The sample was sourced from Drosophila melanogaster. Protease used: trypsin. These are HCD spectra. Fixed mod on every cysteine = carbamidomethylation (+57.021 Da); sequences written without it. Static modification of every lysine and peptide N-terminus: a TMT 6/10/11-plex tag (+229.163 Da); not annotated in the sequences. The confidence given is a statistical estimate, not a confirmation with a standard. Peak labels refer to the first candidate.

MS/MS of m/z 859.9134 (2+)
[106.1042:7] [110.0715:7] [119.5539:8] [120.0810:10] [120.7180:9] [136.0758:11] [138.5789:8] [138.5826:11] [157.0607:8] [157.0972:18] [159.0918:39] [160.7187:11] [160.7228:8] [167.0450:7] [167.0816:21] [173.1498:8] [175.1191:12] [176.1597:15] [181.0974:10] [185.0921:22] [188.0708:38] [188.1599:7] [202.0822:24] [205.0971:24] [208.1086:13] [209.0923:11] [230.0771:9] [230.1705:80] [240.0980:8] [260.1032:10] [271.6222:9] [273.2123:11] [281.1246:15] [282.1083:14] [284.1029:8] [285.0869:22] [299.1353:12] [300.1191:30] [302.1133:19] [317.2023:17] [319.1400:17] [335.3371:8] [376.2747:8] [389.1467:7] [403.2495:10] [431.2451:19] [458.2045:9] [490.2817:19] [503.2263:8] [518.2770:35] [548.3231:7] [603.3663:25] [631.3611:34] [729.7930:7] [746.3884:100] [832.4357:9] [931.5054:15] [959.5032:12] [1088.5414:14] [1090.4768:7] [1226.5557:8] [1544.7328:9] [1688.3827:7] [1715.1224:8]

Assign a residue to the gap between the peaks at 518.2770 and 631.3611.
The peaks are 113.0841 apart, matching leucine or isoleucine (L/I) with residue mass 113.0841.

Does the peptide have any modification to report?
Negative.

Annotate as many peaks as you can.
y1 +W = 205.10 | y2 +N = 319.14 | y4 +PS = 503.23 | b1 +S = 317.20 | b2 +N = 431.25 | b3 +S = 518.28 | b4 +L = 631.36 | b5 +D = 746.39 | b7 +NV = 959.50 | b8 +E = 1088.54 | y2-NH3 = 302.11 | y3-NH3 = 389.15 | a2 = 403.25 | a3 = 490.28 | a4 = 603.37 | a7 = 931.51 | int PSN-H2O = 281.12 | int PSN = 299.14 | imm(W) = 159.09 | whole tag = 230.17

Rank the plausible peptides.
1. SNSLDNVEQPSNW (confidence 99%)

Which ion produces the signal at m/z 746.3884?
m/z 746.3884 = b5; the first 5 residues (SNSLD), charge 1+.